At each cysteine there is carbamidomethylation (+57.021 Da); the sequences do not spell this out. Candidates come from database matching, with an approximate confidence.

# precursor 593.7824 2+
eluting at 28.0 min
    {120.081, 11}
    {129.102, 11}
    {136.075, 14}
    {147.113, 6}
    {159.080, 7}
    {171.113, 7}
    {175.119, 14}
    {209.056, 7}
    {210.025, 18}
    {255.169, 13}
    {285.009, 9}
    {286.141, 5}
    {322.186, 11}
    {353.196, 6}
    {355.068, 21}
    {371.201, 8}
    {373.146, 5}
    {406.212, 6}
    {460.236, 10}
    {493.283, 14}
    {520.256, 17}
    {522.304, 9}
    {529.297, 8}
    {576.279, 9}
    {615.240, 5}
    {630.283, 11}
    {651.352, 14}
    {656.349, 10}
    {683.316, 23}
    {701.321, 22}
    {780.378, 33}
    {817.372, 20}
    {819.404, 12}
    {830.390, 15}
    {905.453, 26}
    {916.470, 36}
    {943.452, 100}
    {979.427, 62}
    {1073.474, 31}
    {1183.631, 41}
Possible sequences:
  LGADFYNCVK	very high
Molecular formula: C53H79N13O16S | Precursor error: +1.2 ppm | Intensity explained: 20% | Bonds covered: 7 of 9 | Protein: Elongation factor G, chloroplastic (CHLRE_02g076250v5, A0A2K3E076) | Taxon: Chlamydomonas reinhardtii
Peaks accounted for:
y9 1073.474
y5 683.316
y4 520.256
y6 830.390
Y immonium 136.075
y1-H2O 129.102
F immonium 120.081
b2 171.113
y3 406.212
y1 147.113

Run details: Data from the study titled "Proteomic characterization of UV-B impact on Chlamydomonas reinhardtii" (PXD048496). organism=Chlamydomonas reinhardtii. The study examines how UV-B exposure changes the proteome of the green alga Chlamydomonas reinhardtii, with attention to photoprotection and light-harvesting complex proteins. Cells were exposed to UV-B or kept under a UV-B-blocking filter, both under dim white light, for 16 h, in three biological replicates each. The sample: material: cells, membrane-enriched pellet; treatment: UV-B; time: 16 h; medium: High Salt Medium. The sample was digested using trypsin. MS instrument: Q Exactive HF.